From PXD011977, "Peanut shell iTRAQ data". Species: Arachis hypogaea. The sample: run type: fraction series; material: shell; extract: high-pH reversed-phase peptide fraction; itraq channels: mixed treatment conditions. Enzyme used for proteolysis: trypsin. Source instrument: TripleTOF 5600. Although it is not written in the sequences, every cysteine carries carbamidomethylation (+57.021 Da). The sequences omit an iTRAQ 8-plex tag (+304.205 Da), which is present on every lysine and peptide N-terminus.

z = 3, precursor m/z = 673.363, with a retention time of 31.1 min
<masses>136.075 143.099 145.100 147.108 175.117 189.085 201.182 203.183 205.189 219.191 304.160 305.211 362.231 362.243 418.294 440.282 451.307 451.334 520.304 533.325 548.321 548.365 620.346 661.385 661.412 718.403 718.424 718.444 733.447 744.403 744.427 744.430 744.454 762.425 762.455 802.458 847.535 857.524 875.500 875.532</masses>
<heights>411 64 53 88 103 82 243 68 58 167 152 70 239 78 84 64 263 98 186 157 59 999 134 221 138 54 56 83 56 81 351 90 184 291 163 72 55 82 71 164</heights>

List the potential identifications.
GWLTIYTSEDPK
Confidence: 99%

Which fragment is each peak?
136.075 = imm. Y | 305.211 = tag ion | 362.231 = b1 | 548.321 = b2 | 548.365 = y2 | 661.385 = b3 | 744.430 = b4-H2O | 762.455 = b4 | 847.535 = a5 | 857.524 = b5-H2O | 875.532 = b5

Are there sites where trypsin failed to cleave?
No.